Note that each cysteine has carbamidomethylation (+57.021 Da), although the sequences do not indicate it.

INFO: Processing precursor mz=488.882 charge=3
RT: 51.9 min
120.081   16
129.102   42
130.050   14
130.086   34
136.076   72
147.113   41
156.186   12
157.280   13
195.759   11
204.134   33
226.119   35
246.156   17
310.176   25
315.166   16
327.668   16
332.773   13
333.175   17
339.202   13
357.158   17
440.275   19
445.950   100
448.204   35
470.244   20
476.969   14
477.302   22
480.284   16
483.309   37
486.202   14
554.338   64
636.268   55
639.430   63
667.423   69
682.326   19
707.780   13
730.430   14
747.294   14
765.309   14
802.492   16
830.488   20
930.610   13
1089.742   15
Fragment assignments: 147.113 -> y1 +K, 204.134 -> y2 +G, 333.175 -> y3 +E, 448.204 -> y4 +D, 636.268 -> y6 +GM, 765.309 -> y7 +E, 339.202 -> b3 +LPQ, 470.244 -> b4 +M, 129.102 -> y1-H2O, 130.086 -> y1-NH3, 315.166 -> y3-H2O, 747.294 -> y7-H2O, 682.326 -> b6-H2O, 357.158 -> internal PQM, 486.202 -> internal PQME
Suggested sequence: LPQMETEGMDEGK (0.99)
PTMs: none | Molecular formula: C59H97N15O24S2 | Monoisotopic mass: 1463.6272 Da | Intensity explained: 34% | Cleavages seen: 8 of 12 | Neutral mass: 1463.624 Da | Residues the ladder does not order: L1-Q3, E5-T6, G8-M9

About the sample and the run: The protease here was trypsin. MS instrument: Orbitrap Exploris 480 | fragmentation: HCD.